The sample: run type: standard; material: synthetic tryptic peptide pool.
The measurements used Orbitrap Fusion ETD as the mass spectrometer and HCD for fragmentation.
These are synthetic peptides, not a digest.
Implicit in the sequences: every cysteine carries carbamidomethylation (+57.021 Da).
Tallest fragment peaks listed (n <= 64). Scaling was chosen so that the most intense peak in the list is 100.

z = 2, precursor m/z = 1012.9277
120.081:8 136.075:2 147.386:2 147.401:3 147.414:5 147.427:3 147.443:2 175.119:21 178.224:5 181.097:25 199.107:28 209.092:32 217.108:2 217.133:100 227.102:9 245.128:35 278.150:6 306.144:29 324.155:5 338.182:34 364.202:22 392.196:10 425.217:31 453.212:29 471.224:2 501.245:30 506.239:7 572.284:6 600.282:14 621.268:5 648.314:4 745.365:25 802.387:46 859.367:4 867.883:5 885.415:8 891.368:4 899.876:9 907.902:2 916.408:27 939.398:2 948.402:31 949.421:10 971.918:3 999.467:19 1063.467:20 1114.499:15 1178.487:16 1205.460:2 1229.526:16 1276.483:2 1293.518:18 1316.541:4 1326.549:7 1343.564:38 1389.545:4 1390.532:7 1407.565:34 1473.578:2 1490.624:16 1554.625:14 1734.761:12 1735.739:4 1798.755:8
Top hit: EPPFFNDDNM[+15.9949]GPFYYR (99%)
Mods: oxidation on M10 | Molecular formula: C94H121N21O28S | Mass error: -0.1 ppm | Share of listed intensity explained: 86%
Peak annotations:
120.081 8 F immonium
136.075 2 Y immonium
147.386 2 none
147.401 3 none
147.414 5 none
147.427 3 none
147.443 2 none
175.119 21 y1
178.224 5 none
181.097 25 none
199.107 28 a2
209.092 32 b2-18
217.108 2 none
217.133 100 internal-PF-28
227.102 9 b2
245.128 35 internal-PF
278.150 6 none
306.144 29 b3-18
324.155 5 b3
338.182 34 y2
364.202 22 none
392.196 10 internal-PFF
425.217 31 none
453.212 29 b4-18
471.224 2 b4
501.245 30 y3
506.239 7 internal-PFFN
572.284 6 none
600.282 14 b5-18
621.268 5 internal-PFFND
648.314 4 y4
745.365 25 y5
802.387 46 y6
859.367 4 none
867.883 5 y14-64(2+)
885.415 8 y7-64
891.368 4 y14-17(2+)
899.876 9 y14(2+)
907.902 2 none
916.408 27 y15-64(2+)
939.398 2 y15-18(2+)
948.402 31 y15(2+)
949.421 10 y7
971.918 3 none
999.467 19 y8-64
1063.467 20 y8
1114.499 15 y9-64
1178.487 16 y9
1205.460 2 b10-18
1229.526 16 y10-64
1276.483 2 y10-17
1293.518 18 y10
1316.541 4 none
1326.549 7 none
1343.564 38 y11-64
1389.545 4 y11-18
1390.532 7 y11-17
1407.565 34 y11
1473.578 2 none
1490.624 16 y12-64
1554.625 14 y12
1734.761 12 y14-64
1735.739 4 y14-64 isotope
1798.755 8 y14